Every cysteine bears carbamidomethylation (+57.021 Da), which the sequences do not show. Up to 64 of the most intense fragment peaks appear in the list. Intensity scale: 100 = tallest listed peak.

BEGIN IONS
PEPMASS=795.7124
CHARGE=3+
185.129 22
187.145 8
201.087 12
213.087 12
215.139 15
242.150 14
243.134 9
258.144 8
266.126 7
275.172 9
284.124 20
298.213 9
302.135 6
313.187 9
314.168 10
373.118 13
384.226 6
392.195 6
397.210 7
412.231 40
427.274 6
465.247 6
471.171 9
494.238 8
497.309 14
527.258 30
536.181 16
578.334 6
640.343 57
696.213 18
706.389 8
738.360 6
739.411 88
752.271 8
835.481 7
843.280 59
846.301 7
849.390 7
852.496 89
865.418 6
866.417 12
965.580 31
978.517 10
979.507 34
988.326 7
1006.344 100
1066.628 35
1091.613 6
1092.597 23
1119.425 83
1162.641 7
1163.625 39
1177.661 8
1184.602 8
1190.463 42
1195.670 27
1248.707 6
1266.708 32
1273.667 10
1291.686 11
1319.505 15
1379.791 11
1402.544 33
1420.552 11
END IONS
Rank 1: CPDYCFYLAETLLVIDHQK
Confidence: highly likely
Mods: only the fixed ones
Theoretical neutral mass: 2384.1181 Da
Bonds covered: 15 of 18
Observed mass: 2384.115 Da
Matched peaks:
y2	275.172
y3	412.231
y4	527.258
y5	640.343
y6	739.411
y7	852.496
y8	965.580
y9	1066.628
y10	1195.670
y11	1266.708
y12	1379.791
b3	373.118
b4	536.181
b5	696.213
b6	843.280
b7	1006.344
b8	1119.425
b9	1190.463
b10	1319.505
b11	1420.552
y2-NH3	258.144
y10-H2O	1177.661
y11-H2O	1248.707
b7-H2O	988.326
b11-H2O	1402.544
LA internal	185.129
TL-CO internal	187.145
AE internal	201.087
PD internal	213.087
TL internal	215.139
HQ internal	266.126
AET-H2O internal	284.124
AET internal	302.135
VIDH internal	465.247
YCF internal	471.171
IDHQ internal	494.238

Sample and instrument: In terms of species, the sample is from Enterobacter cloacae. Sample details: strain: ATCC 23355; material: cell lysate; extract: streptavidin enrichment of click-labelled proteins. Proteins were cut into peptides with trypsin. Mass spectrometer used: Q Exactive Plus. Where isotope peaks gave a fragment's charge, it was converted to its singly charged m/z.